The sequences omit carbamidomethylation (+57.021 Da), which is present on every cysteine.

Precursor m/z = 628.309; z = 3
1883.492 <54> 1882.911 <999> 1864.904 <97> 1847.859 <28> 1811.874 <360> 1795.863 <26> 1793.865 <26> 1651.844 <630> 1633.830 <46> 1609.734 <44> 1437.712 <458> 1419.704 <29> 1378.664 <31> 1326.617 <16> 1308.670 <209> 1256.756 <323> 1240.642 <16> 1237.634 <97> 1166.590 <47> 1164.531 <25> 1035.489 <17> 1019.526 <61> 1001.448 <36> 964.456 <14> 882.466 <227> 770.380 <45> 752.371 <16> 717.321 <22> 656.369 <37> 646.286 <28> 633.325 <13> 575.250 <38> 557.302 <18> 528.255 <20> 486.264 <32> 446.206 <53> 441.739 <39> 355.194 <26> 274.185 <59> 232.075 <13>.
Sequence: ACK[hydroxyisobutyryl]EAAFHPEVAPDVR
Confidence: very likely, 90%
Calculated monoisotopic mass: 1881.9043 Da | Matched intensity: 83% | Protein match: Talin-1 (Tln1, P26039) | Protein positions: 2218-2233
Fragment assignments: 232.075 is b(2)+, 274.185 is y(2)+, 441.739 is y(8)++, 446.206 is b(3)+, 486.264 is y(4)+, 557.302 is y(5)+, 575.250 is b(4)+, 646.286 is b(5)+, 656.369 is y(6)+, 717.321 is b(6)+, 882.466 is y(8)+, 1001.448 is b(8)+, 1019.526 is y(9)+, 1166.590 is y(10)+, 1237.634 is y(11)+, 1308.670 is y(12)+, 1326.617 is b(11)+, 1419.704 is y(13)-H2O+, 1437.712 is y(13)+, 1609.734 is b(14)+, 1633.830 is y(14)-H2O+, 1651.844 is y(14)+, 1793.865 is y(15)-H2O+, 1811.874 is y(15)+, 1882.911 is p+

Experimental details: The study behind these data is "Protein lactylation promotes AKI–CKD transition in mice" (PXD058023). The sample was taken from Mus musculus. Proteins were proteolysed with trypsin. The instrument was timsTOF Pro. Fragments with a clear isotope pattern were recalculated as singly charged ions.